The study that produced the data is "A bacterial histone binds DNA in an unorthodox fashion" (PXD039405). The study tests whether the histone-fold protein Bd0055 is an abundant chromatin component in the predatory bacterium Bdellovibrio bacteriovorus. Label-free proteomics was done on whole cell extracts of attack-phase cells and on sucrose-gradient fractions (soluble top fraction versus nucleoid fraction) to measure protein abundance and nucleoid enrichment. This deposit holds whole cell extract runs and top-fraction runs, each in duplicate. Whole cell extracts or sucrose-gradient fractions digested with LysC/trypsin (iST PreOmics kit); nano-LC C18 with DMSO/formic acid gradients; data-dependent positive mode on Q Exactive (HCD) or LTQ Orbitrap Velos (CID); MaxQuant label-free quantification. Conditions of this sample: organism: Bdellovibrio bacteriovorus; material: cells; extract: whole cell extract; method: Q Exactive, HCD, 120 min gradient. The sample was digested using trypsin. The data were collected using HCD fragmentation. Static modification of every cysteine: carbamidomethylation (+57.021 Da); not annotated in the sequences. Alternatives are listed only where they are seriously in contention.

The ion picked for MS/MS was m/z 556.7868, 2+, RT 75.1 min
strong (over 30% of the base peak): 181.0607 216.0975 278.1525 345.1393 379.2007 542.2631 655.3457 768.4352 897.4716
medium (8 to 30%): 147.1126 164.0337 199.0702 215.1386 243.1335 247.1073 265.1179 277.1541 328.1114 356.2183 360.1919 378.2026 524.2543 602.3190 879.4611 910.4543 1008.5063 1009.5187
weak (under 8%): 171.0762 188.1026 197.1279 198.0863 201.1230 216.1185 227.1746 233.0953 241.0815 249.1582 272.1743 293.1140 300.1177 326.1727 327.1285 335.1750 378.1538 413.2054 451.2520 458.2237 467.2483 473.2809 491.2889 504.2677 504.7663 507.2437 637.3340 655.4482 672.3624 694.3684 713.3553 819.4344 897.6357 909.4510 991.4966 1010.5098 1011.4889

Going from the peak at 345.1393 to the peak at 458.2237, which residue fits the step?
Observed difference: 113.0844. Matching residue: leucine or isoleucine (L/I). Residue mass: 113.0841.

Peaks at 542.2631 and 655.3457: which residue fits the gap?
The gap amounts to 113.0826; the matching residue is leucine or isoleucine (L/I) at residue mass 113.0841.

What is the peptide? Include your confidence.
SQEIIYTMK
Conf.: 99%

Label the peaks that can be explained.
m/z 147.1126: y1
m/z 188.1026: a2
m/z 198.0863: b2-H2O
m/z 199.0702: b2-NH3
m/z 215.1386: EI-CO internal
m/z 216.0975: b2
m/z 227.1746: II internal
m/z 233.0953: TM internal
m/z 243.1335: EI internal
m/z 247.1073: YT-H2O internal
m/z 249.1582: IY-CO internal
m/z 265.1179: YT internal
m/z 277.1541: IY internal
m/z 278.1525: y2
m/z 327.1285: b3-H2O
m/z 328.1114: b3-NH3
m/z 345.1393: b3
m/z 356.2183: EII internal
m/z 360.1919: IYT-H2O internal
m/z 378.2026: IYT internal
m/z 379.2007: y3
m/z 458.2237: b4
m/z 491.2889: IIYT internal
m/z 504.2677: y8-H2O^2+
m/z 504.7663: y8-H2O^2+ 13C
m/z 524.2543: y4-H2O
m/z 542.2631: y4
m/z 637.3340: y5-H2O
m/z 655.3457: y5
m/z 768.4352: y6
m/z 879.4611: y7-H2O
m/z 897.4716: y7
m/z 1008.5063: y8-NH3
m/z 1009.5187: y8-NH3 13C